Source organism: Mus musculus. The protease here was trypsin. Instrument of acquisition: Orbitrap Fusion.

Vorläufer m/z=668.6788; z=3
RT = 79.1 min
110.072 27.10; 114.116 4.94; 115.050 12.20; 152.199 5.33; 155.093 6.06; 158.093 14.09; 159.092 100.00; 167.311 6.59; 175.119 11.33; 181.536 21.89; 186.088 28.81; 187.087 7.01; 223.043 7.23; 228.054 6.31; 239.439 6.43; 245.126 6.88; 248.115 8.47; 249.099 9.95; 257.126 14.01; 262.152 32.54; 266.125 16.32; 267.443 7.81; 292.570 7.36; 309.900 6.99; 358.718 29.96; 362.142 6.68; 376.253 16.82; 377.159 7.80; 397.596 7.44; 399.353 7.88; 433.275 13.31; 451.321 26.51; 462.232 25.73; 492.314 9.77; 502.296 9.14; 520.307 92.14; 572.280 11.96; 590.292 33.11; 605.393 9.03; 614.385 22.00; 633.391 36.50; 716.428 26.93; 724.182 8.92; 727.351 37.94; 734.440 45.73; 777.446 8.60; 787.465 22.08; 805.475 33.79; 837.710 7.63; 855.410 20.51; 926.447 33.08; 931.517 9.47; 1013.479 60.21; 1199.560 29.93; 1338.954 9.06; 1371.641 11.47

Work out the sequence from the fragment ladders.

A neutral mass of 2003.015 Da follows from the precursor at m/z 668.6788 with charge 3+.

y ladder as read from the C-terminus, with water plus a proton (19.018) as the base:
y1 175.119: +156.101 = R
y2 262.152: +87.033 = S
y4 462.232: +200.080 = maybe A + E, or C + P; order not shown
y5 590.292: +128.060 = Q
y6 727.351: +137.059 = H
y7 855.410: +128.059 = Q
y8 926.447: +71.037 = A
y9 1013.479: +87.032 = S
y10 1199.560: +186.081 = W
y12 1371.641: +172.081 = maybe A + T; order not shown
Final y -> MH+: 632.38 = residues not identified by this step

b series, reading in from the N-terminus, initial value a proton (1.007):
b1 376.253: +375.246 = A with the terminal +304.21
b2 433.275: +57.022 = G
b3 520.307: +87.032 = S
b4 633.391: +113.084 = L/I
b5 734.440: +101.049 = T
b6 805.475: +71.035 = A

The steps fix (tmtpro)-AGSLTAWSAQHQ[200.080]SR, where a mass stands for residues that they leave open. L stands for leucine or isoleucine, which have the same mass.

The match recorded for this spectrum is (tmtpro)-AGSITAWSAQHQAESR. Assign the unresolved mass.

- AE: calculated 200.080, observed 200.080
Calculated mass 2003.015 Da; observed 2003.015 Da.

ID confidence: 0.99
Annotation: 175.119 [y1]; 262.152 [y2]; 462.232 [y4]; 590.292 [y5]; 727.351 [y6]; 855.410 [y7]; 926.447 [y8]; 1013.479 [y9]; 1199.560 [y10]; 1371.641 [y12]; 376.253 [b1]; 433.275 [b2]; 520.307 [b3]; 633.391 [b4]; 734.440 [b5]; 805.475 [b6]; 158.093 [y1-17]; 245.126 [y2-17]; 572.280 [y5-18]; 502.296 [b3-18]; 716.428 [b5-18]; 787.465 [b6-18]; 492.314 [a3]; 605.393 [a4]; 266.125 [int(QH)]; 110.072 [H immonium]; 159.092 [W immonium]